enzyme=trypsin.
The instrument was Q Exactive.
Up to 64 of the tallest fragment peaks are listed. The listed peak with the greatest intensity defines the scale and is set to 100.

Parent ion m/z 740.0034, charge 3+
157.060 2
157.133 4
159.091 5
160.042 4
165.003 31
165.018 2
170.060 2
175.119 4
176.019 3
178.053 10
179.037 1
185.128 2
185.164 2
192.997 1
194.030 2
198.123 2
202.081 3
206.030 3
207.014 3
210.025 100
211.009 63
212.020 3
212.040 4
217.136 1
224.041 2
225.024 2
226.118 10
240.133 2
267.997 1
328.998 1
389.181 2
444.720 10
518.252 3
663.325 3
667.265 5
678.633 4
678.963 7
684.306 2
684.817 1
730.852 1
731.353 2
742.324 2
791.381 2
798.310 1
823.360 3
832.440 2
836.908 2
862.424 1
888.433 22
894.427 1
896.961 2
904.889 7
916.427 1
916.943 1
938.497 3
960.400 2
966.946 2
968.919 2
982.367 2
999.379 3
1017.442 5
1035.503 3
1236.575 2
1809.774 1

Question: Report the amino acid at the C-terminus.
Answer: Arginine (R)

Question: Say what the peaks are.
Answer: 175.119 is y1; 663.325 is y5; 791.381 is y6; 888.433 is y7; 444.720 is y7(2+); 1035.503 is y8; 518.252 is y8(2+); 1236.575 is y10; 684.306 is y11(2+); 823.360 is y13(2+); 904.889 is y14(2+); 968.919 is y15(2+); 1017.442 is y16(2+); 678.633 is y16(3+); 185.128 is b2; 960.400 is y15-17(2+); 157.133 is a2; 678.963 is y16(3+) isotope

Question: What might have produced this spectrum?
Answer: IAPQYYDMSNFPQC[+57.0215]EAKR, probability 0.90